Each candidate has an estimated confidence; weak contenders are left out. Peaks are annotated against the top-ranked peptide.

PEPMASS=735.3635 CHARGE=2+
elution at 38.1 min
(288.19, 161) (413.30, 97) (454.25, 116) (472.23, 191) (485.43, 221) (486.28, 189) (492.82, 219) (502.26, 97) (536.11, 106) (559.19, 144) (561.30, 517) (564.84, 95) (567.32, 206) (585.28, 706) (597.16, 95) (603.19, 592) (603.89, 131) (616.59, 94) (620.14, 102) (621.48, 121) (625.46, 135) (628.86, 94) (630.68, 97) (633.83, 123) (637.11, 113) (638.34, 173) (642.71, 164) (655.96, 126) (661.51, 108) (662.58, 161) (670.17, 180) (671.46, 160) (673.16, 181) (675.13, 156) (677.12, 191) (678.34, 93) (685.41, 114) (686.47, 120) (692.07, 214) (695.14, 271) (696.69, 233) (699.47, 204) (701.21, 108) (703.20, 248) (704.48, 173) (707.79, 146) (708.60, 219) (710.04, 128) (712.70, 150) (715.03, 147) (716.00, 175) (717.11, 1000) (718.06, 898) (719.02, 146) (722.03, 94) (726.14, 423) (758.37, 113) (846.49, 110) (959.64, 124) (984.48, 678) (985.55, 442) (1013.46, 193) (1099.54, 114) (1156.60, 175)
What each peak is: 288.19: y2, 492.82: y8++, 502.26: y4, 726.14: p-H2O++, 758.37: y6, 984.48: y8, 985.55: y8 13C, 1099.54: y9, 1156.60: y10
Sequence: ALQ(deam)GDPEQQDVIR
Estimated confidence: moderate
Not ruled out: ALQGDPEQQDVIR via the M+1 peak, very low

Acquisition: The peptides result from digestion with trypsin. Acquired on LTQ Orbitrap Velos with CID. MS2 resolution: low (0.5 m/z tolerance).